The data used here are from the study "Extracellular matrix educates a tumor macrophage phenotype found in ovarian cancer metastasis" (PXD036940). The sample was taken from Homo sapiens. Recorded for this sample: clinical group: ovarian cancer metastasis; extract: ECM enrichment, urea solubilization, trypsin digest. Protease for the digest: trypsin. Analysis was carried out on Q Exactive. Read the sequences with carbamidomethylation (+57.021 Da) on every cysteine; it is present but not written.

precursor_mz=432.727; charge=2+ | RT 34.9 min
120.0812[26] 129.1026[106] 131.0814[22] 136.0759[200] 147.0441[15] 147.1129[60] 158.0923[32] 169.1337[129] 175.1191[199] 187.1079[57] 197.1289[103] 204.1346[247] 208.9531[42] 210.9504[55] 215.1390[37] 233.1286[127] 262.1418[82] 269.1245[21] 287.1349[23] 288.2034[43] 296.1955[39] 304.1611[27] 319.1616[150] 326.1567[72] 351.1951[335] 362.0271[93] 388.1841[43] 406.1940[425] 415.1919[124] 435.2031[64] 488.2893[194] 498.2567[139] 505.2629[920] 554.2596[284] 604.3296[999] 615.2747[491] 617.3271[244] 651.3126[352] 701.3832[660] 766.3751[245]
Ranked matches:
1) YPVVSDGK (almost certain, 99%)
Mods: none
Explained intensity: 63%
Bonds covered: 7 of 7
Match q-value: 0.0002
Protein: Procollagen-lysine,2-oxoglutarate 5-dioxygenase 1 (PLOD1, Q02809)
Protein's organism: Homo sapiens
Labelled peaks: 147.1129 (y1 +K), 204.1346 (y2 +G), 319.1616 (y3 +D), 406.1940 (y4 +S), 505.2629 (y5 +V), 604.3296 (y6 +V), 701.3832 (y7 +P), 351.1951 (y7++), 129.1026 (y1-H2O), 187.1079 (y2-NH3), 388.1841 (y4-H2O), 233.1286 (a2), 169.1337 (internal-PV-CO), 197.1289 (internal-PV), 296.1955 (internal-PVV), 498.2567 (internal-PVVSD), 136.0759 (imm(Y))